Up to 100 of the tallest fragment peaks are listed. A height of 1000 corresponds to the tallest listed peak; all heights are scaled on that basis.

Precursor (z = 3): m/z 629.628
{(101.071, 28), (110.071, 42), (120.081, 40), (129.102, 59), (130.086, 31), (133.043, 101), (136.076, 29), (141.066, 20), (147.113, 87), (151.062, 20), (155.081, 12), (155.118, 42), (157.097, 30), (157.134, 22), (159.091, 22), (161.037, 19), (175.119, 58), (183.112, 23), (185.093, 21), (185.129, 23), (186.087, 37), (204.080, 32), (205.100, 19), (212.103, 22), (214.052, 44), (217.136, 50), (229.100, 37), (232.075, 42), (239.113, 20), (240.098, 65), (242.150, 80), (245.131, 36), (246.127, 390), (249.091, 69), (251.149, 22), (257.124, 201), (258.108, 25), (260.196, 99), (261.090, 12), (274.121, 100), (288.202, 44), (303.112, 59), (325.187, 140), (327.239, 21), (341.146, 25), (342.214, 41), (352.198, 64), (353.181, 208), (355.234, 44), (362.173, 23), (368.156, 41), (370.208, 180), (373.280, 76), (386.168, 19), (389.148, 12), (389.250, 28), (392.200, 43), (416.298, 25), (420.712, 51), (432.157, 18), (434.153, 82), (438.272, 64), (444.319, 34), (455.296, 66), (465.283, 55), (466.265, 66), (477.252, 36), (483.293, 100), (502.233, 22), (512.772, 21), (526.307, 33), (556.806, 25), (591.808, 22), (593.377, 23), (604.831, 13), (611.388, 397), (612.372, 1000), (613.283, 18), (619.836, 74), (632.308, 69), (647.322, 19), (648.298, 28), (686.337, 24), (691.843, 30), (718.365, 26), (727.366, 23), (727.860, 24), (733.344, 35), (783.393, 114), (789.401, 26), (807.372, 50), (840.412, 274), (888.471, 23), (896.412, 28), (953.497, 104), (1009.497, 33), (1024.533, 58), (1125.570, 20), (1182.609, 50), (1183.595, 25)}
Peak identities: 110.071: Imm-H, 133.043: a1, 175.119: y1, 240.098: int. AEG-H2O, 242.150: int. ALG, 246.127: a2, 258.108: int. AEG, 274.121: b2, 288.202: y2, 303.112: int. C[Carbamidomethyl]AA, 352.198: int. HTI, 389.250: y3, 392.200: y6²⁺, 420.712: y7²⁺, 432.157: int. C[Carbamidomethyl]AAE, 434.153: b3, 477.252: y8²⁺, 512.772: y9²⁺, 526.307: y4, 591.808: y11²⁺, 647.322: y12-H2O²⁺, 686.337: y5, 691.843: y13²⁺, 718.365: y14-H2O²⁺, 727.366: y14²⁺, 783.393: y6, 807.372: y15²⁺, 840.412: y7, 953.497: y8, 1024.533: y9, 1125.570: y10, 1182.609: y11
Best candidate: C[Carbamidomethyl]LC[Carbamidomethyl]AAEGTALGPC[Carbamidomethyl]HTIR 99%
Modified residues: carbamidomethylation on C1, carbamidomethylation on C3 and carbamidomethylation on C13 | Intensity explained: 33% | Backbone bonds with an ion: 14 of 16 | Source protein: Cytosolic 5'-nucleotidase 1B (NT5C1B, Q96P26) | Protein positions: 65-81 | Neutral mass: 1885.862 Da

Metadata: Sample: Homo sapiens. Sample details: material: ejaculated spermatozoa. Digestion was done with trypsin. For these spectra the fragmentation method was HCD.